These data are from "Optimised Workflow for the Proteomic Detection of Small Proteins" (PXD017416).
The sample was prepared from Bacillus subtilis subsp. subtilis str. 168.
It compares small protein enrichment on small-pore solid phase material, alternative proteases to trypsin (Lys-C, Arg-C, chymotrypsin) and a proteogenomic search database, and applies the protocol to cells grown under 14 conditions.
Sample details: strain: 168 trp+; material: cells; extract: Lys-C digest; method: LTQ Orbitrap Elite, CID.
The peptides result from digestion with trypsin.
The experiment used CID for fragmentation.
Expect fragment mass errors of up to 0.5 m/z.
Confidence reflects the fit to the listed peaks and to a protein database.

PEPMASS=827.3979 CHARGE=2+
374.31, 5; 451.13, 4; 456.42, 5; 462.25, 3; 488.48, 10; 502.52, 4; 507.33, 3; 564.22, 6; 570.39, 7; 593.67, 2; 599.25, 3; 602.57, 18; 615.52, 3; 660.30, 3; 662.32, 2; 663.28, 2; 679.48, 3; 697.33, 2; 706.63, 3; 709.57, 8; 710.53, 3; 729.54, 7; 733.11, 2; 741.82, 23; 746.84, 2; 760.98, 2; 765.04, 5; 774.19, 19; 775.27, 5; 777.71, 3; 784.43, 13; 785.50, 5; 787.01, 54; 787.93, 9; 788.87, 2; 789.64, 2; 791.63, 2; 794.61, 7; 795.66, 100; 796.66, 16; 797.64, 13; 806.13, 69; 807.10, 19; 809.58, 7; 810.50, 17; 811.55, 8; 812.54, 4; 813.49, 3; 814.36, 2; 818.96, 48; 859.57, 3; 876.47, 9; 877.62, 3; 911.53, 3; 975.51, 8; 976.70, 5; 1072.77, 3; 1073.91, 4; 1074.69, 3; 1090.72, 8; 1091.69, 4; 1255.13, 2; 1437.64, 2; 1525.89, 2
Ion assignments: 374.31 [y3]; 451.13 [b3]; 488.48 [y8^2]; 564.22 [b4]; 602.57 [y10^2]; 615.52 [y5]; 662.32 [b5-NH3]; 729.54 [y6]; 741.82 [y12^2]; 876.47 [y7]; 877.62 [y7+i]; 975.51 [y8]; 976.70 [y8+i]
Rank 1: (+43.01)-EYDIDVM(+15.99)NLQRAK, probability 85% / other, probability 15%
Share of listed intensity explained: 16% | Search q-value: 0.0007 | Order not shown by the fragments: Y2-D3, L9-Q10, R11-K13